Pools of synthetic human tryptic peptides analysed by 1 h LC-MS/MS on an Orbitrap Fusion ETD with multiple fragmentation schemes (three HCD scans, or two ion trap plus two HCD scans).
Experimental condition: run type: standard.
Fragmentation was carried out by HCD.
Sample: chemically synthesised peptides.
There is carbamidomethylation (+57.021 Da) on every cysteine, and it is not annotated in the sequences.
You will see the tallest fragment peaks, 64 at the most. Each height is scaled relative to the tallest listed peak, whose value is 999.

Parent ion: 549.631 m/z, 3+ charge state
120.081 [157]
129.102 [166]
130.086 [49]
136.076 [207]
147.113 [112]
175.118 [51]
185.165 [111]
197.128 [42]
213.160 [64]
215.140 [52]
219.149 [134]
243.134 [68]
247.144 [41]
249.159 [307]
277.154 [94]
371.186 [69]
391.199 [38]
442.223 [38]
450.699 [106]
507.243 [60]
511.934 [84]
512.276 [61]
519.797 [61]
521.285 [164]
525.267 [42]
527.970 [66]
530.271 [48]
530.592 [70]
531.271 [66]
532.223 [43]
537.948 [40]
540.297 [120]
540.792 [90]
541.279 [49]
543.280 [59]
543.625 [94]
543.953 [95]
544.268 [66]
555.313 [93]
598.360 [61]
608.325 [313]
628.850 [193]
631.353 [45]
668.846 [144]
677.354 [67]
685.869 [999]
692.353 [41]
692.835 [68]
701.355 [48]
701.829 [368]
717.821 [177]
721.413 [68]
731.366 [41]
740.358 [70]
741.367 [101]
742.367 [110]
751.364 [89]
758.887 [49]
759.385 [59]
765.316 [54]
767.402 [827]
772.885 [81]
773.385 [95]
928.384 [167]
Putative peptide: IYNFAHRFPPASVK (near certain, 99%)
Mods: none
Chemical formula: C79H115N21O18
Calculated mass: 1645.8729 Da
Bond coverage: 8 of 13
Observed mass: 1645.871 Da
Fragment assignments:
120.081 [157] imm(F)
129.102 [166] y1-H2O
130.086 [49] y1-NH3
136.076 [207] imm(Y)
147.113 [112] y1
175.118 [51] unknown
185.165 [111] unknown
197.128 [42] unknown
213.160 [64] unknown
215.140 [52] unknown
219.149 [134] unknown
243.134 [68] unknown
247.144 [41] unknown
249.159 [307] a2
277.154 [94] b2
371.186 [69] unknown
391.199 [38] b3
442.223 [38] unknown
450.699 [106] unknown
507.243 [60] unknown
511.934 [84] y13(3+)
512.276 [61] unknown
519.797 [61] y9(2+)
521.285 [164] unknown
525.267 [42] b8(2+)
527.970 [66] unknown
530.271 [48] unknown
530.592 [70] unknown
531.271 [66] unknown
532.223 [43] unknown
537.948 [40] unknown
540.297 [120] unknown
540.792 [90] unknown
541.279 [49] unknown
543.280 [59] unknown
543.625 [94] precursor-H2O(3+)
543.953 [95] precursor-NH3(3+)
544.268 [66] unknown
555.313 [93] y10(2+)
598.360 [61] y6
608.325 [313] unknown
628.850 [193] y11(2+)
631.353 [45] unknown
668.846 [144] unknown
677.354 [67] y12-NH3(2+)
685.869 [999] y12(2+)
692.353 [41] b12-H2O(2+)
692.835 [68] b12-NH3(2+)
701.355 [48] b12(2+)
701.829 [368] unknown
717.821 [177] unknown
721.413 [68] unknown
731.366 [41] unknown
740.358 [70] unknown
741.367 [101] unknown
742.367 [110] unknown
751.364 [89] unknown
758.887 [49] y13-NH3(2+)
759.385 [59] y13-NH3(2+) isotope
765.316 [54] unknown
767.402 [827] y13(2+)
772.885 [81] unknown
773.385 [95] unknown
928.384 [167] unknown